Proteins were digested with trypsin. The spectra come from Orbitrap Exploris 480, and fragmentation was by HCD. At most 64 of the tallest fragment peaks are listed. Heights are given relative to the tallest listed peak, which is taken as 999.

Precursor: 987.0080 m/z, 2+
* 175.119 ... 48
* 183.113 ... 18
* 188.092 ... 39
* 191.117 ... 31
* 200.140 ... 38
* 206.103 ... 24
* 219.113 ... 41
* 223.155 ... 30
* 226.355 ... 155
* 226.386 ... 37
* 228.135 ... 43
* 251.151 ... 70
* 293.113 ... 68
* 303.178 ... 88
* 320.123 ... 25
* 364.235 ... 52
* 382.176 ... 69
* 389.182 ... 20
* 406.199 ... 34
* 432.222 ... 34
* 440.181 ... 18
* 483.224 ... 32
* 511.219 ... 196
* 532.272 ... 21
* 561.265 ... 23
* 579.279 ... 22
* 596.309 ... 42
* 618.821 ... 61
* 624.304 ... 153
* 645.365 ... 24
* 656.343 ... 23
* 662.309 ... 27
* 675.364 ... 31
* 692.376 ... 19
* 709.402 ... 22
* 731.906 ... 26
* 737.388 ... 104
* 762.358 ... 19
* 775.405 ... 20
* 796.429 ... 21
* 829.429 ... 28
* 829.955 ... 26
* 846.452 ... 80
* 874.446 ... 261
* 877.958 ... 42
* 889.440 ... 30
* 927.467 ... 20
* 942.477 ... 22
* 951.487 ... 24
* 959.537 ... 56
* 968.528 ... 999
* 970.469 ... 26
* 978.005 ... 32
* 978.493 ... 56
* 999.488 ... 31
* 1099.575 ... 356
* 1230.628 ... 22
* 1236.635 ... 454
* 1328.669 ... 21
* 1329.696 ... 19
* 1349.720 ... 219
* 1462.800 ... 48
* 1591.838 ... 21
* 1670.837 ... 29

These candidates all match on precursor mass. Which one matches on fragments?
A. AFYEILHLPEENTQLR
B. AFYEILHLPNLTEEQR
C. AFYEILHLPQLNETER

B

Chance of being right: 0.98
Matched peaks:
* 175.12 = y1
* 191.12 = a2
* 200.14 = int. NL-CO
* 219.11 = b2
* 223.16 = int. LH-CO
* 228.14 = int. NL
* 251.15 = int. LH
* 293.11 = int. YE
* 303.18 = y2
* 364.24 = int. ILH
* 382.18 = b3
* 406.20 = int. YEI
* 432.22 = y3
* 440.18 = int. FYE
* 483.22 = a4
* 511.22 = b4
* 561.27 = y4
* 596.31 = a5
* 618.82 = y10++
* 624.30 = b5
* 662.31 = y5
* 675.36 = y11++
* 731.91 = y12++
* 737.39 = b6
* 796.43 = y13++
* 846.45 = a7
* 874.45 = b7
* 877.96 = y14++
* 889.44 = y7
* 951.49 = y15++
* 978.01 = parent-H2O++
* 978.49 = parent-NH3++
* 1099.58 = y9
* 1236.64 = y10
* 1349.72 = y11
* 1462.80 = y12
* 1591.84 = y13
* 1670.84 = b14